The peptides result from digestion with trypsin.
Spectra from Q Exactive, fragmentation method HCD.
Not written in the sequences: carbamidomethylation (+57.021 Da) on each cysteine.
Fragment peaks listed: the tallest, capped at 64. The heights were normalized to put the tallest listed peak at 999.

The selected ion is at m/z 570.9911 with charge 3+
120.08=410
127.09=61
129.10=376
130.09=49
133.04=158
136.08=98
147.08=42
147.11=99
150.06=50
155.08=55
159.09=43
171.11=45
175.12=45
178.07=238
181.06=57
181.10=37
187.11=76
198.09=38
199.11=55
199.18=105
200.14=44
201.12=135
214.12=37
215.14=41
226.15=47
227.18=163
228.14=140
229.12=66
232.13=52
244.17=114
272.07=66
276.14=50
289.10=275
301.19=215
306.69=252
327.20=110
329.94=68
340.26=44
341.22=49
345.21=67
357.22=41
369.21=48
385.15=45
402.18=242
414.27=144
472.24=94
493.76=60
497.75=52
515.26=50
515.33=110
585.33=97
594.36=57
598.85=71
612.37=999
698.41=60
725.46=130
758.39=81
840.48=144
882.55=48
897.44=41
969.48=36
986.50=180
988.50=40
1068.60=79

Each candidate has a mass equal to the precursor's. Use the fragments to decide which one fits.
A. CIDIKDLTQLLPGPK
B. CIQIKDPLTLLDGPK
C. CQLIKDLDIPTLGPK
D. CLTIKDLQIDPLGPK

C

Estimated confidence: high
Assigned peaks:
147.11	y1
244.17	y2
301.19	y3
414.27	y4
612.37	y6
306.69	y6^2+
725.46	y7
840.48	y8
1068.60	y10
598.85	y11^2+
289.10	b2
402.18	b3
515.26	b4
758.39	b6
986.50	b8
493.76	b8^2+
129.10	y1-H2O
130.09	y1-NH3
226.15	y2-H2O
594.36	y6-H2O
272.07	b2-NH3
385.15	b3-NH3
969.48	b8-NH3
133.04	a1
127.09	int. GP-CO
155.08	int. GP
171.11	int. LG
181.10	int. PT-H2O
199.11	int. PT
199.18	int. LI-CO
201.12	int. DL-CO
215.14	int. TL
227.18	int. LI
229.12	int. DL
357.22	int. IKD
369.21	int. PTLG
472.24	int. KDLD